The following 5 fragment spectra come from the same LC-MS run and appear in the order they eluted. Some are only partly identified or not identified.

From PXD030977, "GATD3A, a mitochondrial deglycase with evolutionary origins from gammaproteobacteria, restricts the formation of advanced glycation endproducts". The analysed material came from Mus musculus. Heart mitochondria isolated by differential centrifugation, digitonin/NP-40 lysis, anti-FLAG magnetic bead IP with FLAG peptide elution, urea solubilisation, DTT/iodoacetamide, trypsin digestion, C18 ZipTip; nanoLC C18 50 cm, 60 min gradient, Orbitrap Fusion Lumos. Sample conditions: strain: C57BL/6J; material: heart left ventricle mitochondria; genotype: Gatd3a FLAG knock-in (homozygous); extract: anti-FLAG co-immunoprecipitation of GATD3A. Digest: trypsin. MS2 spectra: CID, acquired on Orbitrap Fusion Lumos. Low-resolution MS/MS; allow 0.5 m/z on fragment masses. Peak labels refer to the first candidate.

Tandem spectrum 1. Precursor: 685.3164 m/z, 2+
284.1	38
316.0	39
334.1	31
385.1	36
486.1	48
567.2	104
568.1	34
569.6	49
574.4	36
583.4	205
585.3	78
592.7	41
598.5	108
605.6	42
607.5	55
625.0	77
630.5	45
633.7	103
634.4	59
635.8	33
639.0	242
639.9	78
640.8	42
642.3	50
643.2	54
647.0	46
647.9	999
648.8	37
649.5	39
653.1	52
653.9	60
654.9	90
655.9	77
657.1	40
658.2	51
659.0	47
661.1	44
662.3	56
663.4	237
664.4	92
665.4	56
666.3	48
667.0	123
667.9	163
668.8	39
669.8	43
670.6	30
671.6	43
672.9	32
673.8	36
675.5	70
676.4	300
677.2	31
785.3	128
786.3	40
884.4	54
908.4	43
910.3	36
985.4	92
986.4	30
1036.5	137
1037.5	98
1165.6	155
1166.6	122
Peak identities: 334.1 -> y3; 785.3 -> y7; 884.4 -> y8; 985.4 -> y9; 486.1 -> b5; 585.3 -> b6; 642.3 -> b7; 908.4 -> b9; 1036.5 -> b10; 1165.6 -> b11; 583.4 -> b11++; 598.5 -> y11-H2O++; 567.2 -> b6-H2O; 647.9 -> b12++ or y12-H2O++; 676.4 -> parent-H2O++; 568.1 -> b6-H2O 13C; 786.3 -> y7 13C; 986.4 -> y9 13C; 1037.5 -> b10 13C; 1166.6 -> b11 13C
Match: GVEVTVGHEQEEG
Certainty: 99%
PTMs: none
Formula: C56H88N16O24
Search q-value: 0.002
Precursor neutral mass: 1368.618 Da

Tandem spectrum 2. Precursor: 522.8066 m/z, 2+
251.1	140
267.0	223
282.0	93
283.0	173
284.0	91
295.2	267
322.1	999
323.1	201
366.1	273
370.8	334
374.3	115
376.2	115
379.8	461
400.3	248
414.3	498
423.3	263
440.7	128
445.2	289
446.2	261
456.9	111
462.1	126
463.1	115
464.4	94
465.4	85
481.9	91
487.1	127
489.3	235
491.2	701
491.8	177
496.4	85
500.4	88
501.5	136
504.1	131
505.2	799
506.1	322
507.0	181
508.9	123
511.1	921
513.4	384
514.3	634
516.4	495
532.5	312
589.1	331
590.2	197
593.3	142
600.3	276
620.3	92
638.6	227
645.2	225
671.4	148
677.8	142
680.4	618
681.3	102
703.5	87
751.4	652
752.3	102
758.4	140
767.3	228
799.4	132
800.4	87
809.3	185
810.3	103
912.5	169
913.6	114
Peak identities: 374.3 -> y3; 445.2 -> y4; 645.2 -> y6; 400.3 -> b4; 487.1 -> b5; 600.3 -> b6; 671.4 -> b7; 799.4 -> b8; 912.5 -> b9; 282.0 -> b3-NH3; 800.4 -> b8 13C; 913.6 -> b9 13C
Match: GKITSLAQLN
Certainty: 70%
Precursor neutral mass: 1043.599 Da

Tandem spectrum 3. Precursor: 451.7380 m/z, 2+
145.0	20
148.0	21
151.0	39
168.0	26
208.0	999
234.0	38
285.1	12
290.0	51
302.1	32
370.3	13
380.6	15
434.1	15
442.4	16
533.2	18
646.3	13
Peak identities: nothing assigned
Match: [+43.0058]-NVLAESAR
Certainty: 40%
Precursor neutral mass: 901.461 Da

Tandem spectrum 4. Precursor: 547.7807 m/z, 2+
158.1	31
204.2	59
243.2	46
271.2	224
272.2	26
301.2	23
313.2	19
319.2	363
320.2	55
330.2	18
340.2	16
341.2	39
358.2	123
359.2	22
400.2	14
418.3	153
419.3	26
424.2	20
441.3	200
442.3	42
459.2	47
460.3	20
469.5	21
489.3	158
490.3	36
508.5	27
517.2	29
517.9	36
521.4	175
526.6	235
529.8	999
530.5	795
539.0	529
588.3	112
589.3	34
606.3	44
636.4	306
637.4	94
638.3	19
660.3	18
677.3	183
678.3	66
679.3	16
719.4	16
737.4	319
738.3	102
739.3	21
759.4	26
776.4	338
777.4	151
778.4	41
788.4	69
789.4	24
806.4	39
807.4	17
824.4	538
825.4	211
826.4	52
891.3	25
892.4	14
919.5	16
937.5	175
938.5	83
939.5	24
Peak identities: 204.2 -> y2; 319.2 -> y3; 418.3 -> y4; 489.3 -> y5; 636.4 -> y6; 737.4 -> y7; 824.4 -> y8; 937.5 -> y9; 469.5 -> y9++; 158.1 -> b1; 271.2 -> b2; 358.2 -> b3; 459.2 -> b4; 606.3 -> b5; 677.3 -> b6; 776.4 -> b7; 891.3 -> b8; 301.2 -> y3-H2O; 719.4 -> y7-H2O; 806.4 -> y8-H2O; 919.5 -> y9-H2O; 340.2 -> b3-H2O; 341.2 -> b3-NH3; 441.3 -> b4-H2O; 588.3 -> b5-H2O; 660.3 -> b6-NH3; 759.4 -> b7-NH3; 243.2 -> a2; 330.2 -> a3; 539.0 -> parent-H2O++; 359.2 -> b3 13C; 419.3 -> y4 13C; 460.3 -> b4 13C; 490.3 -> y5 13C; 637.4 -> y6 13C; 678.3 -> b6 13C; 738.3 -> y7 13C; 777.4 -> b7 13C; 825.4 -> y8 13C; 892.4 -> b8 13C; 938.5 -> y9 13C
Match: [+43.0058]-NLSTFAVDGK
Certainty: 90%
PTMs: carbamylation on the N-terminus
Formula: C47H75N13O17
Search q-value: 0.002
Precursor neutral mass: 1093.547 Da

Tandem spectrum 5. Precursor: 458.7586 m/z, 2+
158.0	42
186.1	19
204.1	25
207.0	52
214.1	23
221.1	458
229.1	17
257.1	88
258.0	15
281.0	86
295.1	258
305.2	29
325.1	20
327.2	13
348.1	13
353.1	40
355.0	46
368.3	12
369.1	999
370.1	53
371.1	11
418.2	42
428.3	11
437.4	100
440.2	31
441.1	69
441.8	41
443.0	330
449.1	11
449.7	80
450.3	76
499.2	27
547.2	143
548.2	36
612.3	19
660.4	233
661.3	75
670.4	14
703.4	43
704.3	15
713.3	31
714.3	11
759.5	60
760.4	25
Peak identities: 204.1 -> y2; 305.2 -> y3; 418.2 -> y4; 547.2 -> y5; 660.4 -> y6; 759.5 -> y7; 158.0 -> b1; 257.1 -> b2; 499.2 -> b4; 612.3 -> b5; 713.3 -> b6; 353.1 -> b3-NH3; 229.1 -> a2; 449.7 -> parent-H2O++; 548.2 -> y5 13C; 661.3 -> y6 13C; 714.3 -> b6 13C; 760.4 -> y7 13C
Match: [+43.0058]-NVLELTGK
Certainty: 90%
PTMs: carbamylation on the N-terminus
Formula: C39H69N11O14
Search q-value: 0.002
Precursor neutral mass: 915.503 Da